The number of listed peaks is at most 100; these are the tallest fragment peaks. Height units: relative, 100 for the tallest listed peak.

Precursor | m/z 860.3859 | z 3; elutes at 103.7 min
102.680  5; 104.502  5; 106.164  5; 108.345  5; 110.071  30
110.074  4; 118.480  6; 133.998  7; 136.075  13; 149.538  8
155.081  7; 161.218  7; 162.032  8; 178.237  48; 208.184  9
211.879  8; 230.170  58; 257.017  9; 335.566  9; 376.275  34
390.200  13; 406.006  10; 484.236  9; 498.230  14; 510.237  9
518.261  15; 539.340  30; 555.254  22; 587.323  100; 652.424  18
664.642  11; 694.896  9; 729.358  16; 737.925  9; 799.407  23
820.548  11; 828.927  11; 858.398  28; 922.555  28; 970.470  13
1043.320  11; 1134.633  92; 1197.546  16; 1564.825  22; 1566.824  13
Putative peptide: (+229.16)-C(+57.02)QPNEHNC(+57.02)LGTEMC(+57.02)ILMSR
Match probability: 90%
Modifications: a TMT 6/10/11-plex tag on the N-terminus, carbamidomethylation on C1, carbamidomethylation on C8 and carbamidomethylation on C14
Formula: C100[13C]4H172N31[15N]O34S5
Explained intensity: 37%
Protein: EGF-like domain-containing protein (LRP1, A0ABI7YCZ1)
Precursor neutral mass: 2578.136 Da
Annotation:
- y10, 1197.546
- b1, 390.200
- b2, 518.261
- b4, 729.358
- b5, 858.398
- b6++, 498.230
- b7++, 555.254
- a3, 587.323
- H immonium, 110.071
- tag ion, 230.170

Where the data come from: The biological material was derived from Felis catus. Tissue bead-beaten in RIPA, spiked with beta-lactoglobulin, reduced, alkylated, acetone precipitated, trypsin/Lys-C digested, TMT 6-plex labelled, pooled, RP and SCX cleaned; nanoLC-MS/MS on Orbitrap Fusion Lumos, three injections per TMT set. Recorded for this sample: material: kidney medulla. The protease here was trypsin. MS/MS acquired on Orbitrap Fusion Lumos.